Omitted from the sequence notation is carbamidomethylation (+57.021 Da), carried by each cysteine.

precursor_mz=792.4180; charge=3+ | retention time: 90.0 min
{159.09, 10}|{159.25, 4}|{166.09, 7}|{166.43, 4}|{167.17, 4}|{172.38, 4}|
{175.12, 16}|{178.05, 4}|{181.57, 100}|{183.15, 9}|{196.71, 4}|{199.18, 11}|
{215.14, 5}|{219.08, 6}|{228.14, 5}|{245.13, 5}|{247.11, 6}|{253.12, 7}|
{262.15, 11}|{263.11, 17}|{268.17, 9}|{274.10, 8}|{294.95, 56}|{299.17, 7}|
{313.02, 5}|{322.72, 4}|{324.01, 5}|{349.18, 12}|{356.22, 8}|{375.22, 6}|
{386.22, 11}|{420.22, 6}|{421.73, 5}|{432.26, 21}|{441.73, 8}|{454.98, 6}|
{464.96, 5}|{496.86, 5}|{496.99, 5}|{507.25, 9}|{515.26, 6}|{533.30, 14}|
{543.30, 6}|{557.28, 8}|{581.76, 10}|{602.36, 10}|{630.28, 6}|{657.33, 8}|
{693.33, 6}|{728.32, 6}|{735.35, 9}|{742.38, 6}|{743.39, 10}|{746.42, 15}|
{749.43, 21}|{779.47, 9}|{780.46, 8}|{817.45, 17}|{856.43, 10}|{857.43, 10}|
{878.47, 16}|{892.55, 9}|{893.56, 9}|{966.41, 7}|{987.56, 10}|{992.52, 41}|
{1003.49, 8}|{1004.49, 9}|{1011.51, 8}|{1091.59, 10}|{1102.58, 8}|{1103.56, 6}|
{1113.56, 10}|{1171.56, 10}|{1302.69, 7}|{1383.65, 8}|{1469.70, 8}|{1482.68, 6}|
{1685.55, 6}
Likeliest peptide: LLEWDLQTGDIVNEFK[+42.0106]K[+42.0106]SR (confidence 0.90)
Mods: acetylation on K16 and acetylation on K17 | Formula: C107H167N27O34 | Theoretical neutral mass: 2374.2169 Da | Matched intensity: 26% | Cleavages seen: 11 of 18 | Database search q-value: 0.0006 | Species: Saccharomyces cerevisiae | Precursor neutral mass: 2374.232 Da
Ions assigned: 159.09 = Imm-W, 175.12 = y1, 199.18 = a2, 245.13 = y2-NH3, 262.15 = y2, 274.10 = internal TGD, 356.22 = b3, 375.22 = y5²⁺, 432.26 = y3, 602.36 = y4, 657.33 = b5, 749.43 = y5, 878.47 = y6, 992.52 = y7, 1091.59 = y8, 1171.56 = b10

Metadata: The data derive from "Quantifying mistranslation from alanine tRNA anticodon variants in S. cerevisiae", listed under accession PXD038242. The sample was obtained from Saccharomyces cerevisiae. Sample conditions: material: cells; medium: medium lacking leucine and uracil. Protease used: trypsin. These are HCD spectra acquired on Orbitrap Eclipse.